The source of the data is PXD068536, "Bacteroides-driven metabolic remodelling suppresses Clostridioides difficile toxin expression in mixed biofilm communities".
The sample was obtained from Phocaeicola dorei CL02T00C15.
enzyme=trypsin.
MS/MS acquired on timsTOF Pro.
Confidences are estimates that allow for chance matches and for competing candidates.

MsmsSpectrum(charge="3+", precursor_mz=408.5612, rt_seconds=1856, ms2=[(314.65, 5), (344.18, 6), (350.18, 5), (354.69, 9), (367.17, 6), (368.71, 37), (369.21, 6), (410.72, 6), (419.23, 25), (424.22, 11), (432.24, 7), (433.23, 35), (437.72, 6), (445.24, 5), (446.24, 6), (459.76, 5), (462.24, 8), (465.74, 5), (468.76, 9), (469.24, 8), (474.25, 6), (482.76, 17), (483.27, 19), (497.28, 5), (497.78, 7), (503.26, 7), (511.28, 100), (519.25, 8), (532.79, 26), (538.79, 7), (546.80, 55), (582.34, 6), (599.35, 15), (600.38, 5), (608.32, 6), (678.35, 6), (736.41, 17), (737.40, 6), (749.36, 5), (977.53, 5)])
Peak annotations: 368.71 [b7++], 424.22 [b8-H2O++], 433.23 [b8++], 469.24 [b5-NH3], 474.25 [b9-NH3++], 482.76 [b9++], 483.27 [b9++ iso1], 511.28 [b10++], 546.80 [b11++], 599.35 [b6], 736.41 [b7]
Peptide candidates:
- KTNAALHEVGAL 99%
Mass error: -4.3 ppm; Species: Phocaeicola dorei; Residues the ladder does not order: K1-L6